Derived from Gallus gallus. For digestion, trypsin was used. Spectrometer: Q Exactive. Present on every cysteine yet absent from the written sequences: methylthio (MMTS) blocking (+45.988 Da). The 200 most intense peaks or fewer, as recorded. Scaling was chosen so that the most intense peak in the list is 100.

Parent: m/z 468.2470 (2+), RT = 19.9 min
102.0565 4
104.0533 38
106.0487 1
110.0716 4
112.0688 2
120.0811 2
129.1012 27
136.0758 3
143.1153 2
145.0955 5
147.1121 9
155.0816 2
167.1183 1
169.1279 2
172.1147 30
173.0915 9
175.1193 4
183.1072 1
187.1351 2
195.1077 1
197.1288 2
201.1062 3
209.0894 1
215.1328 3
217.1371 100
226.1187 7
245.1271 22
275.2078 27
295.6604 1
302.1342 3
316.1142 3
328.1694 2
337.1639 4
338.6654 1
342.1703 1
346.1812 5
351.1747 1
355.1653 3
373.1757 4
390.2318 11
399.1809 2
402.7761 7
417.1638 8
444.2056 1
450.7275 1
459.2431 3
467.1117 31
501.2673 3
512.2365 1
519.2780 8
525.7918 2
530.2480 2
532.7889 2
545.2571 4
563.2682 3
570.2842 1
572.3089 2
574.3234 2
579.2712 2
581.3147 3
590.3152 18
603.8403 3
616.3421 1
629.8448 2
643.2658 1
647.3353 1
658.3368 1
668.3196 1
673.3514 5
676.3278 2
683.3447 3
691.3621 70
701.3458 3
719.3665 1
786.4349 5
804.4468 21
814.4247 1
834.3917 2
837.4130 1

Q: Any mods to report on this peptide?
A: None.

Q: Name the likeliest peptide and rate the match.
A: MLTAEDKK
Posterior probability: 99%

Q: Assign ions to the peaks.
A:
- Imm-E, 102.0565
- Imm-M, 104.0533
- y1-H2O, 129.1012
- internal TA-CO, 145.0955
- y1, 147.1121
- internal TA-H2O, 155.0816
- internal TA, 173.0915
- a2, 217.1371
- y2, 275.2078
- y5²⁺, 295.6604
- internal TAE, 302.1342
- internal AED, 316.1142
- b3-H2O, 328.1694
- b3, 346.1812
- y3, 390.2318
- internal TAED, 417.1638
- internal AEDK, 444.2056
- precursor-H2O²⁺, 459.2431
- y4-H2O, 501.2673
- y4, 519.2780
- y5-H2O, 572.3089
- y5, 590.3152
- y6-H2O, 673.3514
- y6, 691.3621
- y7-H2O, 786.4349
- y7, 804.4468

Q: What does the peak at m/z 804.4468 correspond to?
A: m/z 804.4468 is y7: the last 7 residues (LTAEDKK), charge 1+.

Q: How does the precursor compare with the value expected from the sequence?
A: The deviation from the calculated m/z of 468.2470 is +0.1 ppm.

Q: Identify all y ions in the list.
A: y1, y2, y3, y4, y5, y6 and y7.

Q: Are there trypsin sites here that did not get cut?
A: Missed cleavage count: 1; located after K7.